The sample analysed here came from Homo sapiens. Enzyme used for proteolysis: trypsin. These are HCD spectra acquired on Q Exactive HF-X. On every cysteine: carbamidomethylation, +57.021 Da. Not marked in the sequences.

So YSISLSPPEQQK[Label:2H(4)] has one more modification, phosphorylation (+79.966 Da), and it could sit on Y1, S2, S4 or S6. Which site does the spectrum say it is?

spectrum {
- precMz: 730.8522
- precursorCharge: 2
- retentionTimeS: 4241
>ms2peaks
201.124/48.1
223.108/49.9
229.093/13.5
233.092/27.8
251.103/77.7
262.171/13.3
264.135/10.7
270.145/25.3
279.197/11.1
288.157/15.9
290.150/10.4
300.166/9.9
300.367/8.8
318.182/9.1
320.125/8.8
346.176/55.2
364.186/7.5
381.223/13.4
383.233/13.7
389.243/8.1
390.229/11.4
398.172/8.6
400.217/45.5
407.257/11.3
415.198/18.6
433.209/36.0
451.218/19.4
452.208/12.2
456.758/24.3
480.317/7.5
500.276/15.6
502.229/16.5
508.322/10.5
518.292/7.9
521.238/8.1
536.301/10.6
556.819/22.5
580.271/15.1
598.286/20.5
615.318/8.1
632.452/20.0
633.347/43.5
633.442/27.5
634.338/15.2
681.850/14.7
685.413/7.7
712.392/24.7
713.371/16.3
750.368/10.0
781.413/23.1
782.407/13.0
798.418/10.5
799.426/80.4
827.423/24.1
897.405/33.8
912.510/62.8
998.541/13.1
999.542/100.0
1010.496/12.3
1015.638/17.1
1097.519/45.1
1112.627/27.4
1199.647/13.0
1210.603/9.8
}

b4 at 451.218, y7 at 897.405 and y8 at 1010.496 can be matched with the modification on S6, but not with it on S4. The observation of b2 at 251.103, y7 at 897.405 and y9 at 1097.519 is consistent with S6 and inconsistent with S2. The signal assigned to b2 at 251.103, y7 at 897.405 and y9 at 1097.519 is compatible with S6 and not with Y1. S6 carries the modification: YSISLS[Phospho]PPEQQK[Label:2H(4)].

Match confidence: 99%
Interpreted peaks:
279.197 y2
407.257 y3
536.301 y4
633.347 y5
897.405 y7
1010.496 y8
1097.519 y9
1210.603 y10
251.103 b2
364.186 b3
451.218 b4
262.171 y2-NH3
389.243 y3-H2O
390.229 y3-NH3
518.292 y4-H2O
712.392 y6-H2O
713.371 y6-NH3
799.426 y7-H3PO4
400.217 y7-H3PO4^2
912.510 y8-H3PO4
456.758 y8-H3PO4^2
999.542 y9-H3PO4
500.276 y9-H3PO4^2
1112.627 y10-H3PO4
556.819 y10-H3PO4^2
1199.647 y11-H3PO4
233.092 b2-H2O
346.176 b3-H2O
433.209 b4-H2O
827.423 b8-H3PO4
223.108 a2
201.124 internal SI
270.145 internal SIS-H2O
288.157 internal SIS
580.271 internal PPEQQ